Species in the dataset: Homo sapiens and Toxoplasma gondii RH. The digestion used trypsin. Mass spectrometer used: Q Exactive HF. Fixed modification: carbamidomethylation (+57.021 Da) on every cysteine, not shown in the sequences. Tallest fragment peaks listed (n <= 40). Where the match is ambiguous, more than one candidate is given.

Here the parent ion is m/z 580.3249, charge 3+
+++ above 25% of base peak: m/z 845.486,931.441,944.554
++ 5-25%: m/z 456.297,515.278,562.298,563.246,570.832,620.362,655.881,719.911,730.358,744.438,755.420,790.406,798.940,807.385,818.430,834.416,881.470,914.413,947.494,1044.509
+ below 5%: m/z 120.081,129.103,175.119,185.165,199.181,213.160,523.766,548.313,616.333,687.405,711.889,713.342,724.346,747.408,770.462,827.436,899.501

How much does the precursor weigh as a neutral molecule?
Mass (neutral) 1737.953 Da, computed as (m/z − 1.00728) × 3.

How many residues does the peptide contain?
18 residues long.

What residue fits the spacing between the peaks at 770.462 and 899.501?
Measured gap 129.039 versus residue mass 129.043: a match to glutamate (E).

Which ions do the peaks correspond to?
175.119 y1; 770.462 y7; 899.501 y8; 570.832 y11^2; 620.362 y12^2; 655.881 y13^2; 719.911 y14^2; 755.420 y15^2; 798.940 y16^2

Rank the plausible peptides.
AASAQAVAAVETIAGRPR
Estimated probability: 99%

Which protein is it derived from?
Pyruvate dehydrogenase complex subunit PDH-E3I (TGVEG_305980, A0A125YHJ5, Toxoplasma gondii), residues 492 to 509 (not unique: other genes encoding it, 1).

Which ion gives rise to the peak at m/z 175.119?
The peak at m/z 175.119 is y1: the last residue (R), charge 1+.

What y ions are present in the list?
y1, y7, y8, y11, y12, y13, y14, y15 and y16.

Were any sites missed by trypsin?
The peptide contains none.